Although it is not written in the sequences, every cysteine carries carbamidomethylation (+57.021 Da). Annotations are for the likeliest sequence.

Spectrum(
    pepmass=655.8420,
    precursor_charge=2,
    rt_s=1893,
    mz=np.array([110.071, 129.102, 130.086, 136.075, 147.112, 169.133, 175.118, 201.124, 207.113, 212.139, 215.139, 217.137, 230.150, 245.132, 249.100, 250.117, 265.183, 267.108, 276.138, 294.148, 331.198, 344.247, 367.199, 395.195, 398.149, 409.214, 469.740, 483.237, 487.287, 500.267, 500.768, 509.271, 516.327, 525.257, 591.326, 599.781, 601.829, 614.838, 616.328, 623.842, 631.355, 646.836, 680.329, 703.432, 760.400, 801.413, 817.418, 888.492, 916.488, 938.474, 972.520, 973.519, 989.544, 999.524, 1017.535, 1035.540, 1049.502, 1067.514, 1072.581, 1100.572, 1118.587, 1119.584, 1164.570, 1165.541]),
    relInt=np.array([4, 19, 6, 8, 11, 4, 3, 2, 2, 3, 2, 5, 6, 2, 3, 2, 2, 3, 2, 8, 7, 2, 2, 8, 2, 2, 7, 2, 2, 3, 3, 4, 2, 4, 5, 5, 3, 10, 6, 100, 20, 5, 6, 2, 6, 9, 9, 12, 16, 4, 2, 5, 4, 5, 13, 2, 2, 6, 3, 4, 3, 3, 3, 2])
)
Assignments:
y(1)-H2O 129.102
y(1)-NH3 130.086
y(1) 147.112
y(2)-CH4SO 230.150
y(2)-H2O 276.138
y(2) 294.148
y(3)-CH4SO 331.198
y(3) 395.195
b(7)²⁺ 409.214
y(5)-CH4SO 487.287
b(9)-H2O²⁺ 500.267
b(9)-H2O²⁺ M+1 500.768
b(9)²⁺ 509.271
b(4) 516.327
y(6)-CH4SO 616.328
parent-CH4SO²⁺ 623.842
b(5) 631.355
parent-H2O²⁺ 646.836
y(6) 680.329
b(6) 760.400
b(7) 817.418
a(8) 888.492
b(8) 916.488
a(9) 989.544
b(9)-H2O 999.524
b(9) 1017.535
b(10)-CH4SO 1100.572
b(10) 1164.570
Candidates, best first:
* RIFVDEGVTM[+15.9949]K (confidence 0.99)
PTMs: oxidation on M10 | Chemical formula: C57H95N15O18S | Calculated mass: 1309.6700 Da | Explained intensity: 70% | Bonds covered: 7 of 10 | Source protein: Large ribosomal subunit protein uL22 (rplV, A0A0H5B632) | Position in protein: 92-102

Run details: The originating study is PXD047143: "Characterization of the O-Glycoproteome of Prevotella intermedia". The sample was obtained from Prevotella intermedia ATCC 25611 = DSM 20706. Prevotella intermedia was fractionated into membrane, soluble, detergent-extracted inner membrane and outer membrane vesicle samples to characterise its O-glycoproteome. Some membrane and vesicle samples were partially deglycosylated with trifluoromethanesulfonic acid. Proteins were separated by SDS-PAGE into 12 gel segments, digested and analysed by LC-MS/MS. Experimental condition: strain: ATCC 25611. Proteins were subjected to digestion with trypsin. Source instrument: Orbitrap Fusion Lumos.